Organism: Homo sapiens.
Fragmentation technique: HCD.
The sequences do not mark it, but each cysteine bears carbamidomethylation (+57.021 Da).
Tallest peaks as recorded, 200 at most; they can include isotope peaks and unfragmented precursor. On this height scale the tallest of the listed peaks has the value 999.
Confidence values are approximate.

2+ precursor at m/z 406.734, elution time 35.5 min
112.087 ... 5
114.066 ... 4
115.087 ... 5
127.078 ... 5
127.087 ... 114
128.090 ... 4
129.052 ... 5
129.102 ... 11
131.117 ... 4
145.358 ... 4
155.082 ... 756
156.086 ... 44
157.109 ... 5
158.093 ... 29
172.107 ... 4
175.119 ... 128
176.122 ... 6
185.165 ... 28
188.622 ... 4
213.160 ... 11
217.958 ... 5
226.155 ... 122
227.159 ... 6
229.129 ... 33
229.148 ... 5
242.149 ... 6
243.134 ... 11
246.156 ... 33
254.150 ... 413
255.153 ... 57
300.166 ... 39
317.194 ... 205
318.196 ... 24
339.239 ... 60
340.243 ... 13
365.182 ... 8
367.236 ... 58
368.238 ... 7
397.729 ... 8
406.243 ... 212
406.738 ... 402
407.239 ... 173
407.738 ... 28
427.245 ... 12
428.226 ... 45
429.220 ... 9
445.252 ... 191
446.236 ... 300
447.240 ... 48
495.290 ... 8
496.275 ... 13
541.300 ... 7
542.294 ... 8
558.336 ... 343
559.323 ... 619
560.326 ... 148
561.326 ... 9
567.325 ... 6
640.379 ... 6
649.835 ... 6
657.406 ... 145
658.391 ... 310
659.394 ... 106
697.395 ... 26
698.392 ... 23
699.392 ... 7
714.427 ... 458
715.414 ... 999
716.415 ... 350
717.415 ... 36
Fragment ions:
R-NH3 immonium: 112.09
a2: 127.09
a2 M+1: 128.09
b2: 155.08
b2 M+1: 156.09
y1-H2O: 157.11
y1-NH3: 158.09
y1: 175.12
y1 M+1: 176.12
int VL-CO: 185.17
int VL: 213.16
a3: 226.16
a3 M+1: 227.16
y2-NH3: 229.13
int LQ(+0.98): 243.13
y2: 246.16
b3: 254.15
b3 M+1: 255.15
y3-NH3: 300.17
y3: 317.19
y3 M+1: 318.20
a4: 339.24
a4 M+1: 340.24
b4: 367.24
b4 M+1: 368.24
parent-H2O++: 397.73
parent++: 406.74
parent++ M+1: 407.24
parent++ M+2: 407.74
y4-H2O: 428.23
y4: 446.24
y4 M+1: 447.24
b5: 496.28
y5-NH3: 542.29
y5: 559.32
y5 M+1: 560.33
y5 M+2: 561.33
y6: 658.39
y6 M+1: 659.39
y7: 715.41
y7 M+1: 716.42
y7 M+2: 717.42
Likeliest peptide: PGVLQ(+0.98)AAR
ID confidence: 0.99
Chemical formula: C35H61N11O11; Calculated mass: 811.4552 Da; Stretches of unproven order: none